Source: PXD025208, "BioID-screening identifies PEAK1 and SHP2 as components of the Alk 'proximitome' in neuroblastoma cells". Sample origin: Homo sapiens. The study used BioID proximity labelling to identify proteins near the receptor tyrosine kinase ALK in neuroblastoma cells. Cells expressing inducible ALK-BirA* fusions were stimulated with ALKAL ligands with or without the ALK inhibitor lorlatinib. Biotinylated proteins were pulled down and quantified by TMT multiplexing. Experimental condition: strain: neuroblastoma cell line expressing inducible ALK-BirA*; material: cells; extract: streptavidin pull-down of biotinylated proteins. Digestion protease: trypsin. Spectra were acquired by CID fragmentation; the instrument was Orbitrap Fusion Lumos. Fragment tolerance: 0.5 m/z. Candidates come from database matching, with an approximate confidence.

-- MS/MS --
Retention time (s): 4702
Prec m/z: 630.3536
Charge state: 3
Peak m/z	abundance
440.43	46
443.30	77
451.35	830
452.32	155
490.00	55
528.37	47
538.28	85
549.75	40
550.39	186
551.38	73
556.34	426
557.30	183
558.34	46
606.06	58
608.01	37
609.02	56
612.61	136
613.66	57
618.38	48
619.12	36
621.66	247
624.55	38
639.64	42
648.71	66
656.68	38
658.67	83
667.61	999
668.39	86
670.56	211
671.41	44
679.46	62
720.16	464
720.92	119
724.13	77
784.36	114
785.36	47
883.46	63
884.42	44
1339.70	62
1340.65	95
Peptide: LSELLPEEVEAEVK(+304.21) (99%)
Matched intensity: 75%
Backbone bonds with an ion: 8 of 13
Organism: Homo sapiens
Identified fragments: 667.61 y9++ | 451.35 y1 | 720.16 b13++ | 556.34 b5 | 670.56 b12++ | 550.39 y2 | 557.30 b5 isotope | 452.32 y1 isotope | 538.28 b5-H2O | 658.67 y9-H2O++ | 443.30 b4 | 724.13 y10++ | 551.38 y2 isotope | 1339.70 b12 | 679.46 y3 | 606.06 b11++ | 490.00 y6++ | 528.37 a5 | 440.43 y5++ | 624.55 prec-H2O+++ | 619.12 y8++